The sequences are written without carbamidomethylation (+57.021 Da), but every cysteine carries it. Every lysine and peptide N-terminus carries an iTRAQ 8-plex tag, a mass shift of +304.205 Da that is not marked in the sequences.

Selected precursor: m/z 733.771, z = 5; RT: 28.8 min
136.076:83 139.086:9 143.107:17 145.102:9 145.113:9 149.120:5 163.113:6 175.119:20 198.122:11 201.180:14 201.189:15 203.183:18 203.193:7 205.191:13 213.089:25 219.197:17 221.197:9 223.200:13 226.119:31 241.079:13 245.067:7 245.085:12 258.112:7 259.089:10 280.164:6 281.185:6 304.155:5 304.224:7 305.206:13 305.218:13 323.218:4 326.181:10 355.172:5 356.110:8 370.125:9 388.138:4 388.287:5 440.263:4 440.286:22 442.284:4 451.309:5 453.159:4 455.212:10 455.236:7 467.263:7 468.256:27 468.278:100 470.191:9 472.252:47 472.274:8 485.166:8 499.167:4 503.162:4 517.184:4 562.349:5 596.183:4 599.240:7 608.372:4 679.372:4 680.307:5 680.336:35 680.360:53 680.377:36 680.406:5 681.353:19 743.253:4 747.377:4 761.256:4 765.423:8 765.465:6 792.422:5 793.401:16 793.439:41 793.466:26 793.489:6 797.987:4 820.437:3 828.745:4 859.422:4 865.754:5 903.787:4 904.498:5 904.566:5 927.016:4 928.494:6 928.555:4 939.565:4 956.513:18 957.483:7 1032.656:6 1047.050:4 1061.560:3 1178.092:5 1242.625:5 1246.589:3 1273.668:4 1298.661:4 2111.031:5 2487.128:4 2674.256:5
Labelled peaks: 175.119 -> y1; 472.252 -> y4; 904.566 -> y5; 797.987 -> y8(2+); 927.016 -> y10(2+); 747.377 -> y13(3+); 1178.092 -> y14(2+); 1242.625 -> y15(2+); 828.745 -> y15(3+); 903.787 -> y17(3+); 468.278 -> b1; 680.360 -> b3; 793.439 -> b4; 956.513 -> b5; 1047.050 -> y12-H2O(2+); 440.286 -> a1; 370.125 -> internal EEE-H2O; 388.138 -> internal EEE; 470.191 -> internal PQED; 503.162 -> internal EDEE; 820.437 -> internal EEEK; 136.076 -> immonium Y
Peptide call: YPDLYPQEDEEEEEEEKKPAER
Reliability: 0.99
Runners-up: none found
Elemental formula: C139[13C]21H246N37[15N]3O57; Calculated monoisotopic mass: 3663.8196 Da; Protein match: CHCH domain-containing protein (CHCHD4, A0ABI7XBE4); Residues: 169-190; Species: Felis catus; Order not shown by the fragments: P2-D3, P6-Q7, E15-K17, P19-E21

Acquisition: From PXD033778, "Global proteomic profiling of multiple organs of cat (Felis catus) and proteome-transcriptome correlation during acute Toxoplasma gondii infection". This one is from Felis catus. Recorded for this sample: time: 7 days post-infection. The peptides come from proteins digested with trypsin. MS instrument: TripleTOF 5600.